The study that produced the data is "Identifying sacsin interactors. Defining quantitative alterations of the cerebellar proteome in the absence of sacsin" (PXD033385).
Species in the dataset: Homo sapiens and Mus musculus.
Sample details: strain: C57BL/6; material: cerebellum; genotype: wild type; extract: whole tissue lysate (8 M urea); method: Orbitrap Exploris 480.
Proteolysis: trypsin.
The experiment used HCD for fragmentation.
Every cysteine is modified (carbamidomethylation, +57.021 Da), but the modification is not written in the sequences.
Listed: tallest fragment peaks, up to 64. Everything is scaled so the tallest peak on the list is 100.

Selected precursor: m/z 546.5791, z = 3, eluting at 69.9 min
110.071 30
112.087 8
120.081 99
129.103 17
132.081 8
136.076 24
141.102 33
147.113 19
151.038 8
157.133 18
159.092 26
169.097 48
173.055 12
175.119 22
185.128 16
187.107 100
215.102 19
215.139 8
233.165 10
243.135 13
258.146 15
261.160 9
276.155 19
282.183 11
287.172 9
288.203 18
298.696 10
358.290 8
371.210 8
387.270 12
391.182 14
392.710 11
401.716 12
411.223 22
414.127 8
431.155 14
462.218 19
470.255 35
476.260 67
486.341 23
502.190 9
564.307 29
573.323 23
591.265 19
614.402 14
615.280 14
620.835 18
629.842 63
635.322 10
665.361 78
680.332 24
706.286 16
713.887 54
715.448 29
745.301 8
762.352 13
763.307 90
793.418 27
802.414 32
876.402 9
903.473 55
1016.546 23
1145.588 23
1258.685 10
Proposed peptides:
* IAWEDFLGDEADEK - probable, 90%
PTMs: none | Calculated monoisotopic mass: 1636.7257 Da | Error: -6.2 ppm | Bond coverage: 11 of 13 | Protein: Claudin domain-containing protein 1 (Cldnd1, Q9CQX5) | Residues: 49-62 | Organism: Mus musculus | Measured neutral mass: 1636.715 Da
Fragment annotation: 120.081 (immonium F), 129.103 (y1-18), 147.113 (y1), 157.133 (a2), 159.092 (immonium W), 185.128 (b2), 258.146 (y2-18), 276.155 (y2), 371.210 (b3), 391.182 (y3), 431.155 (int. WED), 462.218 (y4), 502.190 (int. AWED), 591.265 (y5), 615.280 (b5), 706.286 (y6), 745.301 (y7-18), 762.352 (b6), 763.307 (y7), 876.402 (y8)